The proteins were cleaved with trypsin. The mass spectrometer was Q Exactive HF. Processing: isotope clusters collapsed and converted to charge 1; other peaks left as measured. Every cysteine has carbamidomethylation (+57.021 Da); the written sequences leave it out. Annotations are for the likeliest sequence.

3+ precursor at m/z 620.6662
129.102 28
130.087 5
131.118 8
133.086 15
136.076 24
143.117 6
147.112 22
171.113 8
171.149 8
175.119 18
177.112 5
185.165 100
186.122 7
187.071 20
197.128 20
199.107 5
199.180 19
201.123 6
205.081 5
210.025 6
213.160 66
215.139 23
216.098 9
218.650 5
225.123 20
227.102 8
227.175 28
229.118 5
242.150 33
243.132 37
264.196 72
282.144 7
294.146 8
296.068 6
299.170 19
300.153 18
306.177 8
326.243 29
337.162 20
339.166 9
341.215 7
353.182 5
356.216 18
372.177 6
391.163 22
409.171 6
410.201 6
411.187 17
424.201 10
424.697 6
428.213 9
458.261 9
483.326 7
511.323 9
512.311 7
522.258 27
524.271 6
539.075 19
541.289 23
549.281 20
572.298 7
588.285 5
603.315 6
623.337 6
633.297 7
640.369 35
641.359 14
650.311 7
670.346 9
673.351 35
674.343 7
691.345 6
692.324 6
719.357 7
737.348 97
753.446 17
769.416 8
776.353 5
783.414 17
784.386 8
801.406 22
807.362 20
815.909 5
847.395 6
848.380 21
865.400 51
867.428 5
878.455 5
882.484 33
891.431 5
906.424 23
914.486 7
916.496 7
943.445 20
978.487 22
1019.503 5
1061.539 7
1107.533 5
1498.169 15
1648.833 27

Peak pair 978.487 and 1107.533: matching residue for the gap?
A residue mass of 129.043, that of glutamate (E), matches the observed gap of 129.046.

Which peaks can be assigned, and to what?
| m/z | ion |
|---|---|
| 185.165 | a2+ |
| 737.348 | y6+ |
| 213.160 | b2+ |
| 865.400 | y7+ |
| 673.351 | y6-CH4SO+ |
| 640.369 | b6+ |
| 882.484 | b8+ |
| 129.102 | y1-H2O+ |
| 522.258 | y4+ |
| 978.487 | y8+ |
| 391.163 | y3-H2O+ |
| 147.112 | y1+ |
| 801.406 | y7-CH4SO+ |
| 848.380 | y7-NH3+ |
| 299.170 | int. LQG |
| 356.216 | int. LEI |
| 300.153 | int. GLE |
| 753.446 | b7+ |
| 424.201 | y7-H2O++ |
| 511.323 | b5+ |
| 428.213 | int. QGLE |
| 458.261 | y4-CH4SO+ |
| 294.146 | y2+ |
| 483.326 | a5+ |
| 914.486 | y8-CH4SO+ |
| 633.297 | y5-NH3+ |
| 341.215 | b3+ |
| 282.144 | int. GLE-H2O |
| 650.311 | y5+ |
| 847.395 | y7-H2O+ |
| 623.337 | b6-NH3+ |
| 372.177 | int. EIE |
| 409.171 | y3+ |
| 424.697 | y7-NH3++ |
| 1107.533 | y9+ |
| 130.087 | y1-NH3+ |
| 815.909 | y14-NH3++ |

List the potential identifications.
VLQGLEIELQSQLS[+27.9949]M[+15.9949]K
Posterior probability: 90%
Alternatives: nothing close

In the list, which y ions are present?
y1, y2, y3, y4, y5, y6, y7, y8 and y9.